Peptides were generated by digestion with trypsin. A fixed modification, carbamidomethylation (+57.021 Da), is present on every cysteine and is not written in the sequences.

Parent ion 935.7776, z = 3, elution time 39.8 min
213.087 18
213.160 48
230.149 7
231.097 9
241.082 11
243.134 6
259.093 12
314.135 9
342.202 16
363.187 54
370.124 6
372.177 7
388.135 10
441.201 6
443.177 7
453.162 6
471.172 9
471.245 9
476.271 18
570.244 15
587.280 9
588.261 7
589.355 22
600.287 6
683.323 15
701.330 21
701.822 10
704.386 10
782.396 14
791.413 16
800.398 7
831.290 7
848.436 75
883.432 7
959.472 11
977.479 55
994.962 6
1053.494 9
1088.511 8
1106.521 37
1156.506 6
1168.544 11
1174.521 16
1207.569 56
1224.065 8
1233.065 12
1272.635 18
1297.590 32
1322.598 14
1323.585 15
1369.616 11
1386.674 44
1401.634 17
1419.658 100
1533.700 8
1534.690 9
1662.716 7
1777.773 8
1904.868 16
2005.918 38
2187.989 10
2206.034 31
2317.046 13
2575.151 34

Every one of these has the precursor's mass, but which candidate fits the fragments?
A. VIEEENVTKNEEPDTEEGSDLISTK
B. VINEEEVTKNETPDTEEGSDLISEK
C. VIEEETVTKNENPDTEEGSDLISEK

Best fit: C
How many b and y ions does each candidate match? 5 for A, 13 for B and 23 for C.

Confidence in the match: near certain
Fragment ions: 363.187 -> y3 | 476.271 -> y4 | 589.355 -> y5 | 704.386 -> y6 | 791.413 -> y7 | 848.436 -> y8 | 977.479 -> y9 | 1106.521 -> y10 | 1207.569 -> y11 | 1322.598 -> y12 | 1419.658 -> y13 | 1533.700 -> y14 | 1904.868 -> y17 | 2005.918 -> y18 | 2206.034 -> y20 | 213.160 -> b2 | 342.202 -> b3 | 471.245 -> b4 | 600.287 -> b5 | 701.330 -> b6 | 800.398 -> b7 | 1272.635 -> b11 | 1386.674 -> b12 | 959.472 -> y9-H2O | 1088.511 -> y10-H2O | 1401.634 -> y13-H2O | 2575.151 -> y23-H2O | 683.323 -> b6-H2O | 782.396 -> b7-H2O | 883.432 -> b8-H2O | 213.087 -> int. PD | 230.149 -> int. TK | 231.097 -> int. ET | 241.082 -> int. EE-H2O | 243.134 -> int. IE | 259.093 -> int. EE | 314.135 -> int. PDT | 370.124 -> int. EEE-H2O | 372.177 -> int. IEE | 388.135 -> int. EEE | 443.177 -> int. PDTE | 1534.690 -> y14 iso1